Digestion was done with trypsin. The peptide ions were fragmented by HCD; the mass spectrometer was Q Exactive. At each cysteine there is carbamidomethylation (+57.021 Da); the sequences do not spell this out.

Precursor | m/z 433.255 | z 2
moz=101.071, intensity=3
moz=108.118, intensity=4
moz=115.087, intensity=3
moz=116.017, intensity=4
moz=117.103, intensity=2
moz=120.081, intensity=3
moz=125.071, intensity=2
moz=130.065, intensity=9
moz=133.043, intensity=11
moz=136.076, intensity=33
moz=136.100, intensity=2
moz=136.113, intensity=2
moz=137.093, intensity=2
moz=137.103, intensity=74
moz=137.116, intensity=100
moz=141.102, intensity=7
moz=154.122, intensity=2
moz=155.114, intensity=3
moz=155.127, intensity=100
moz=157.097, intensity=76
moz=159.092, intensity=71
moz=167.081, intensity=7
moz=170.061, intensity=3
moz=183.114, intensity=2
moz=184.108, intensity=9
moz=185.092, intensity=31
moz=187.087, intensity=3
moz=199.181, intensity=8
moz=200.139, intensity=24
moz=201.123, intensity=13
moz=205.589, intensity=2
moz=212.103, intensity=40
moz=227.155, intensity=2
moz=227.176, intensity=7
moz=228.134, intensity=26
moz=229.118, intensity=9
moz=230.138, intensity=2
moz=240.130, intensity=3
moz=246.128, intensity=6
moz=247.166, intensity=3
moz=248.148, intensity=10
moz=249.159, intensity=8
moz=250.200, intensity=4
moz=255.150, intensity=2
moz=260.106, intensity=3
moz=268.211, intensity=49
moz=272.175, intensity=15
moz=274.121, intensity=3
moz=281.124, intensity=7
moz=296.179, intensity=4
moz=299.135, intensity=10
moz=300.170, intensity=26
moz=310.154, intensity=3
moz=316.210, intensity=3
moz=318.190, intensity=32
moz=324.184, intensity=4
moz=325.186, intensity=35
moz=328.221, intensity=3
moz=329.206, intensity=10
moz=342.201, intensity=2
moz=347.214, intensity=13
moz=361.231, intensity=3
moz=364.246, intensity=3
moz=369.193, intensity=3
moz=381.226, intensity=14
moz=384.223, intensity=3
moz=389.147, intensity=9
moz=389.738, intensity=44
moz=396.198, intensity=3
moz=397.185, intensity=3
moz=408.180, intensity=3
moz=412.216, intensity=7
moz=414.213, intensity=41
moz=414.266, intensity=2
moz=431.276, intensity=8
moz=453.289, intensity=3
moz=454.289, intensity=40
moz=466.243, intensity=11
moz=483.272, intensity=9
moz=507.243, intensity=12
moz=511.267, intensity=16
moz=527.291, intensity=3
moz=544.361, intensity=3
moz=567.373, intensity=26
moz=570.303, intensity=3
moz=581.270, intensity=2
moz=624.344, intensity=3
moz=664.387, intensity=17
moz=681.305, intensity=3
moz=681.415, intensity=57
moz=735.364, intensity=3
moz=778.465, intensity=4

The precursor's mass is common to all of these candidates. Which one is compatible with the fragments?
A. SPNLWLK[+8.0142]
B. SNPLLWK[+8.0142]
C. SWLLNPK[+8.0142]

A, sequence SPNLWLK[+8.0142].

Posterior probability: 99%
Peak assignments: 137.116 -> y1-H2O | 155.127 -> y1 | 157.097 -> a2 | 159.092 -> Imm-W | 167.081 -> b2-H2O | 184.108 -> internal PN-CO | 185.092 -> b2 | 200.139 -> internal NL-CO | 212.103 -> internal PN | 228.134 -> internal NL | 250.200 -> y2-H2O | 268.211 -> y2 | 272.175 -> internal LW-CO | 281.124 -> b3-H2O | 299.135 -> b3 | 300.170 -> internal LW | 325.186 -> internal PNL | 381.226 -> y6-NH3++ | 384.223 -> a4 | 389.738 -> y6++ | 412.216 -> b4 | 414.213 -> internal NLW | 454.289 -> y3 | 511.267 -> internal PNLW | 567.373 -> y4 | 581.270 -> b5-NH3 | 624.344 -> internal PNLWL | 664.387 -> y5-NH3 | 681.415 -> y5 | 778.465 -> y6